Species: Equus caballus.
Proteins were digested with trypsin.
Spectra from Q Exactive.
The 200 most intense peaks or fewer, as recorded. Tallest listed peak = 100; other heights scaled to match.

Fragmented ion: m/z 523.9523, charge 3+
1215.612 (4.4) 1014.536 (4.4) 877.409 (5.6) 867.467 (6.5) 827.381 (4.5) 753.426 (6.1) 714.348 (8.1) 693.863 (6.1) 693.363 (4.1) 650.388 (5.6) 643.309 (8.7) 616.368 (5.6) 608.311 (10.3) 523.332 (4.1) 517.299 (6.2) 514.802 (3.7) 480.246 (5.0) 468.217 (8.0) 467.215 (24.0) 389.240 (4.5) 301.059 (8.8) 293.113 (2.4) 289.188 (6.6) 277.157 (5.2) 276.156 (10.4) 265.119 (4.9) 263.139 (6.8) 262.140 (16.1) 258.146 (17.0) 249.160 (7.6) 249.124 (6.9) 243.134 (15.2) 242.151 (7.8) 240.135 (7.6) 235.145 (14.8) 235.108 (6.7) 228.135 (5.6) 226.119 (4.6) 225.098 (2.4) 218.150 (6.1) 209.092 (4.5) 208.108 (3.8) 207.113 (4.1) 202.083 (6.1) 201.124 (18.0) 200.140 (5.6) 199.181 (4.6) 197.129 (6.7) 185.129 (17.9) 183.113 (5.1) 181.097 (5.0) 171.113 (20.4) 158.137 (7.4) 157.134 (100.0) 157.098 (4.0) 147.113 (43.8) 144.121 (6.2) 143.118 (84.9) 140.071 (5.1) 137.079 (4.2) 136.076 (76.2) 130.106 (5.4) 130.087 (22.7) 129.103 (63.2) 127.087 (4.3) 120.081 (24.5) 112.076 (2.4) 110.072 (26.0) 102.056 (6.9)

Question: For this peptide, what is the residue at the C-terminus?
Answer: Lysine, written K.

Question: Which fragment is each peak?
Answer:
147.113,y1
276.156,y2
389.240,y3
517.299,y4
616.368,y5
753.426,y6
867.467,y7
1014.536,y8
1215.612,y10
608.311,y10++
693.363,y12++
185.129,b2
242.151,b3
129.103,y1-H2O
130.087,y1-NH3
258.146,y2-H2O
157.134,a2
102.056,imm E
110.072,imm H
120.081,imm F
130.106,y1-H2O isotope
158.137,a2 isotope
693.863,y12++ isotope

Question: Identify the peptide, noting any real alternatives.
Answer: AIGISNFNHVQIEK
Estimated confidence: near certain, 99%
Next best: none

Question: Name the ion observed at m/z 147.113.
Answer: At m/z 147.113 the ion is y1, which denotes the last residue (K), charge 1+.

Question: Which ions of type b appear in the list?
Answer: b2 and b3.

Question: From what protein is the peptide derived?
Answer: Aldo-keto reductase family 1 member B1 (AKR1B1, A0A3Q2HCD2), residues 189 to 202 (not unique: other genes encoding it, 1).

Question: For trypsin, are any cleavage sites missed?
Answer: There are none.